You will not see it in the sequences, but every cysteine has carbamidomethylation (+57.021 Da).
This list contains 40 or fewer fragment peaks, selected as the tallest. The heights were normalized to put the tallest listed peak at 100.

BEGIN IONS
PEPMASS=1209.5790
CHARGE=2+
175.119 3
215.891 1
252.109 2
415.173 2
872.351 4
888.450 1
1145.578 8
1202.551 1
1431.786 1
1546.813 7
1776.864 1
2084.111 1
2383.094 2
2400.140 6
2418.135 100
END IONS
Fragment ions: y13 (1546.81); b8 (872.35); y1 (175.12); b3 (415.17); b2 (252.11); y16²⁺ (888.45)
Match: NHYVEGGDAGNRENYINQLVR [strong, 90%]
Modifications: none
Chemical formula: C102H156N34O35
Monoisotopic mass: 2417.1472 Da
Error: -1.6 ppm
Matched intensity: 14%
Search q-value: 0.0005
Neutral mass: 2417.143 Da

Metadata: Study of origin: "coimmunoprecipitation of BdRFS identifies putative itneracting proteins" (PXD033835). The sample originates from Brachypodium distachyon. Conditions of this sample: material: leaf; health: healthy; extract: co-immunoprecipitation eluate, in-gel trypsin digest. enzyme=trypsin. Measurements were performed with Q Exactive HF as the instrument. Charge deconvolution was applied to those fragments whose charge was readable.